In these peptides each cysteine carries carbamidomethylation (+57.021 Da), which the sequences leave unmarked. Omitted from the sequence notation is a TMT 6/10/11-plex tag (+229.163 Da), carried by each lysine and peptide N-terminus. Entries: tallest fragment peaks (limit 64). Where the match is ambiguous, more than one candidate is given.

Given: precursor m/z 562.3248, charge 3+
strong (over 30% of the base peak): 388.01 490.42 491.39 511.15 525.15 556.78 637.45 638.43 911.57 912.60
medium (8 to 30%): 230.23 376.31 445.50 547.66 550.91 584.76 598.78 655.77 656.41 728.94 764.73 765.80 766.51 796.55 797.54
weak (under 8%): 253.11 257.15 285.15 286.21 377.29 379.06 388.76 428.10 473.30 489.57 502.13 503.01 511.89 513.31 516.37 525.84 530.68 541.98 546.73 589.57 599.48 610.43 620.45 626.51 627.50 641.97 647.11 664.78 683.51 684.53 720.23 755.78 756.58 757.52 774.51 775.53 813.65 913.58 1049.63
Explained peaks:
| m/z | ion |
|---|---|
| 376.31 | y1 |
| 377.29 | y1 M+1 |
| 388.01 | y4 2+ |
| 445.50 | y5 2+ |
| 473.30 | y2-NH3 |
| 490.42 | y2 |
| 491.39 | y2 M+1 |
| 513.31 | b2 |
| 525.15 | b7 2+ |
| 598.78 | b8 2+ |
| 620.45 | y3-NH3 |
| 626.51 | b3 |
| 637.45 | y3 |
| 655.77 | b9 2+ |
| 683.51 | b4 |
| 757.52 | y4-NH3 |
| 774.51 | y4 |
| 796.55 | b5 |
| 911.57 | b6 |
Putative peptide: PWLGLDHFNK
Assignment confidence: 99%
Alternative assignments: nothing close
PTMs: only the fixed ones; Elemental formula: C75[13C]8H123N17[15N]2O18; Theoretical neutral mass: 1683.9503 Da; Error: +1.4 ppm; Intensity explained: 50%; Bond coverage: 8 of 9; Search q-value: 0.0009; Source protein: Ubiquitin carboxyl-terminal hydrolase 7 (USP7, Q93009); Neutral mass: 1683.953 Da; Stretches of unproven order: P1-W2

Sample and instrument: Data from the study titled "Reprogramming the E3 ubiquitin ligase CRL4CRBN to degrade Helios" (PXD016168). The biological source of the sample is Homo sapiens. Sample details: run type: fraction series; strain: Jurkat; material: cells; health: T-cell acute lymphoblastic leukemia cell line; time: 4 hours; tmt channels: vehicle (DMSO) x3, ALV1 1 µM, ALV2 1 µM; fraction: 21. The protein sample was treated with trypsin for digestion. Recorded with CID fragmentation (instrument: Orbitrap Fusion Lumos). Fragment masses are of low resolution, good to about 0.5 m/z.